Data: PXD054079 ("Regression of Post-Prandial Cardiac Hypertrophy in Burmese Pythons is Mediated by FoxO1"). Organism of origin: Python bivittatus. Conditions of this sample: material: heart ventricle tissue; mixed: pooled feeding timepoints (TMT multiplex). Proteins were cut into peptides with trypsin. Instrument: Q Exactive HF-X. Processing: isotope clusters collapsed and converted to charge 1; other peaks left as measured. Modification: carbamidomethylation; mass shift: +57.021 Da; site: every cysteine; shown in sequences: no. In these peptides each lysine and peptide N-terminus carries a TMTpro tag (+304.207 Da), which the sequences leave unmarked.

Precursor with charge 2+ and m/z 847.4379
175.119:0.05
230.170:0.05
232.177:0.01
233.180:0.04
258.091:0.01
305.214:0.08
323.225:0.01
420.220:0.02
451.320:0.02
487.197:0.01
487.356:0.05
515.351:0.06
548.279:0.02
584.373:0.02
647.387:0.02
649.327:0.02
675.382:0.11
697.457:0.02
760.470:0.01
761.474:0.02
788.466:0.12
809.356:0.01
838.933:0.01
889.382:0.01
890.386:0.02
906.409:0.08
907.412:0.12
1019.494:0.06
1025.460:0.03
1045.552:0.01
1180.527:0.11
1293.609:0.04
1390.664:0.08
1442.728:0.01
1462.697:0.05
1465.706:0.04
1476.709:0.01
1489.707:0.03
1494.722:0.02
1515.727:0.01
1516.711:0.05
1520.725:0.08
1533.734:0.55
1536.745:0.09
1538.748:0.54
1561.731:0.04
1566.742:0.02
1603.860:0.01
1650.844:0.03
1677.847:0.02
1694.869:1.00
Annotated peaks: {"175.119": "y1 +R", "420.220": "y4 +GTS", "548.279": "y5 +Q", "649.327": "y6 +T", "809.356": "y7 +C", "906.409": "y8 +P", "1019.494": "y9 +L", "515.351": "b2 +PI", "675.382": "b3 +C", "788.466": "b4 +L", "1045.552": "b6 +PC", "889.382": "y8-NH3", "487.356": "a2", "647.387": "a3", "760.470": "a4", "838.933": "prec-NH3(2+)", "305.214": "intact tag"}
Possible identities:
1. PICLPCTQGTSR, 0.99
Mods: only the fixed ones | Share of listed intensity explained: 19% | Bonds covered: 8 of 11 | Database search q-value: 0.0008 | Protein match: Complement factor B-like (LOC103052347, A0A9F2REA6) | Protein positions: 175-186 | Organism: Python bivittatus | Measured neutral mass: 1692.861 Da | Residues whose order the peaks leave open: P1-I2, G9-S11